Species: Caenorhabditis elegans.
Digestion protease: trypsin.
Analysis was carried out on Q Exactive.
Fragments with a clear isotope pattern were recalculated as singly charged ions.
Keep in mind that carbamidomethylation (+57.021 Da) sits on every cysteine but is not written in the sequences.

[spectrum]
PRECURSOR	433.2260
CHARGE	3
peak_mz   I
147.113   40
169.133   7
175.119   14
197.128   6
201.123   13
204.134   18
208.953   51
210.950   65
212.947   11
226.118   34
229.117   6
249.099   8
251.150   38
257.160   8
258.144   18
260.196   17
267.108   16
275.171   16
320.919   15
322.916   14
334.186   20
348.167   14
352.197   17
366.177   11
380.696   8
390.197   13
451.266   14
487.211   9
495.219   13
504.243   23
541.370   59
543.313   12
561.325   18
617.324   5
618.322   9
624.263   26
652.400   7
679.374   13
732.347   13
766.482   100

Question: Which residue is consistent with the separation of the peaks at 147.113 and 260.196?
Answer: Between the peaks lies a gap of 113.083, matching leucine or isoleucine (L/I), for which the residue mass is 113.084.

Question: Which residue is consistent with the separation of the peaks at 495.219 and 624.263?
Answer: Gap 129.044: glutamate (E), residue mass 129.043.

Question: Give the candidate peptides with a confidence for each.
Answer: EHVEEIETALK, 0.99

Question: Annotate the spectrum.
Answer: 147.113: y1 | 249.099: b2-H2O | 260.196: y2 | 267.108: b2 | 348.167: b3-H2O | 366.177: b3 | 495.219: b4 | 543.313: y5-H2O | 561.325: y5 | 624.263: b5

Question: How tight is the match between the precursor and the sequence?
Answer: m/z (calc) = 433.2260; error = 0.0 ppm.

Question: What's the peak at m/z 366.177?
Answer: m/z 366.177 represents b3, namely the first 3 residues (EHV), charge 1+.

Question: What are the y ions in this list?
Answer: y1, y2 and y5.

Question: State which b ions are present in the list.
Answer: b2, b3, b4 and b5.